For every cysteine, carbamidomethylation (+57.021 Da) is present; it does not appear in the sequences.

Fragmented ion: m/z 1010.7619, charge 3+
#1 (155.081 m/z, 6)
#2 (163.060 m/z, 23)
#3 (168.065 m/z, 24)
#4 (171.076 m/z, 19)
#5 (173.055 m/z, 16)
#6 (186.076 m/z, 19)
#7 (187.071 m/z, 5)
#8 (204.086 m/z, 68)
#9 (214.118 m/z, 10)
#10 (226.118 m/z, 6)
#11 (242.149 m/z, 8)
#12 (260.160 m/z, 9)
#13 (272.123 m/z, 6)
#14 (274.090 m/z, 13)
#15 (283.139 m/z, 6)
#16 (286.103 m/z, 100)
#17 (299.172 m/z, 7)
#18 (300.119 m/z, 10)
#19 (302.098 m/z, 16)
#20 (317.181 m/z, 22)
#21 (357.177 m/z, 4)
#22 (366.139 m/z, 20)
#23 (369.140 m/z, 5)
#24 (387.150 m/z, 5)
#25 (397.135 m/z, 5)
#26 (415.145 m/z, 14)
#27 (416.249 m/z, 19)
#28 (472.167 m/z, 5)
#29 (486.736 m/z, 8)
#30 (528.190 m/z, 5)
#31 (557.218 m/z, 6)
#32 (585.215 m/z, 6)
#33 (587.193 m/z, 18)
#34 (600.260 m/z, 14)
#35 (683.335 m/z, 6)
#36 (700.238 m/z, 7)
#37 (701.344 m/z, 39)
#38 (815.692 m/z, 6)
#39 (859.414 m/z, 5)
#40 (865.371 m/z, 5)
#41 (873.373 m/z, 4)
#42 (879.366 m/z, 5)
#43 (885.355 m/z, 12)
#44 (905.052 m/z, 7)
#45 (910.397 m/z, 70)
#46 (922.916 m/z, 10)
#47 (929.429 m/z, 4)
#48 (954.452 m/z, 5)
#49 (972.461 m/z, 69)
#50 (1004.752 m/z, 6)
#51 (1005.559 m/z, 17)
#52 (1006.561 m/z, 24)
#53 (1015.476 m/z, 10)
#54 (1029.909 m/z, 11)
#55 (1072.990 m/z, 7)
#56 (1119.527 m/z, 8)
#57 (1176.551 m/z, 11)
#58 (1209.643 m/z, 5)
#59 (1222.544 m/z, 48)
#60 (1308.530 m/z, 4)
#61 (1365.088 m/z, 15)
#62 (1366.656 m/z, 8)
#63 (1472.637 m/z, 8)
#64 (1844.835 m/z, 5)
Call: DGEP(+15.99)GDP(+15.99)GEDGKP(+15.99)GDTGPQGFP(+15.99)GTP(+15.99)GDVGP(+15.99)K [favoured]
Neutral mass: 3029.264 Da
Peaks accounted for:
y2: 260.160
y3: 317.181
y4: 416.249
y7: 701.344
y9: 859.414
y10: 972.461
y10++: 486.736
y11: 1119.527
y12: 1176.551
y19: 1844.835
y19++: 922.916
y21++: 1015.476
y22++: 1072.990
y25++: 1222.544
y28++: 1365.088
y28+++: 910.397
b2: 173.055
b3: 302.098
b4: 415.145
b5: 472.167
b6: 587.193
b7: 700.238
b21++: 1029.909
y2-H2O: 242.149
y3-H2O: 299.172
y7-H2O: 683.335
y10-H2O: 954.452
b4-H2O: 397.135
b12-NH3++: 585.215
a4: 387.150
prec-H2O+++: 1004.752
int(GP): 155.081
int(P(+15.99)G): 171.076
int(GE): 187.071
int(PQ): 226.118
int(P(+15.99)GT): 272.123
int(GPQ): 283.139
int(P(+15.99)GD): 286.103
int(GEP(+15.99)): 300.119
int(P(+15.99)GTP(+15.99)GD): 557.218
int(P(+15.99)GEDGK): 600.260

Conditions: Proteins were subjected to digestion with trypsin. Fragmented using HCD.